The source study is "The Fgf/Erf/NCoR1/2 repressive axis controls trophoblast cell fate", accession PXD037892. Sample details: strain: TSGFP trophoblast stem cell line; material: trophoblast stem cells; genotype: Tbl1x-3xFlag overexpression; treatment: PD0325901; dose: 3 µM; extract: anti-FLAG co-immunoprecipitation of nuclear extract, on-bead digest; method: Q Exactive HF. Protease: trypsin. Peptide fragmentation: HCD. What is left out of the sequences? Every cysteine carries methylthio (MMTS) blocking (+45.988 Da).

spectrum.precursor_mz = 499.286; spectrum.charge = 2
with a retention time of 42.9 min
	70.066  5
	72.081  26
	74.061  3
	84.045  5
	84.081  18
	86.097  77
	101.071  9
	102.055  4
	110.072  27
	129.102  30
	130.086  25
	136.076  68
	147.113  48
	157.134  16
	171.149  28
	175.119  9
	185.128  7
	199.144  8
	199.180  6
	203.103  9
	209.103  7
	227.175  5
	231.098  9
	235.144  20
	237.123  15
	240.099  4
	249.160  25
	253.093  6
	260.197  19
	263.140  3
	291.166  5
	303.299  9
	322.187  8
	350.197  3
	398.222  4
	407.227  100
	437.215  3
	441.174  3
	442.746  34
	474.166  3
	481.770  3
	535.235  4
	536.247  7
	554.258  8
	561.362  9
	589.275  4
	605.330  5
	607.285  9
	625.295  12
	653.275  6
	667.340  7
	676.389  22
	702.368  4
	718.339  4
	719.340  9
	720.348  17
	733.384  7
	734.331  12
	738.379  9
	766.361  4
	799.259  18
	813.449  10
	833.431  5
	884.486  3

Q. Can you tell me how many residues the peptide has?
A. Its length is 9 residues.

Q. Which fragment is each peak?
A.
  147.11 y(1)
  260.20 y(2)
  561.36 y(5)
  676.39 y(6)
  813.45 y(7)
  407.23 y(7)²⁺
  884.49 y(8)
  442.75 y(8)²⁺
  185.13 b(2)
  322.19 b(3)
  437.22 b(4)
  625.30 b(6)
  738.38 b(7)
  129.10 y(1)-H2O
  130.09 y(1)-NH3
  398.22 y(7)-H2O²⁺
  607.29 b(6)-H2O
  157.13 a(2)
  199.18 int(IL-CO)
  209.10 int(AH)
  227.18 int(IL)
  253.09 int(HD)
  441.17 int(HDTS)
  74.06 T immonium
  84.08 K-NH3 immonium
  86.10 L/I immonium
  110.07 H immonium

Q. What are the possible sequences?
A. LAHDTSILK (0.99)

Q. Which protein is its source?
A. Proliferation marker protein Ki-67 (Mki67, E9PVX6), residues 2877 to 2885.

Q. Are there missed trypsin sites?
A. Missed cleavages: none.

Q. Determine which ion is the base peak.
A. m/z 407.227 is labelled y(7)²⁺, which refers to the last 7 residues (HDTSILK), charge 2+.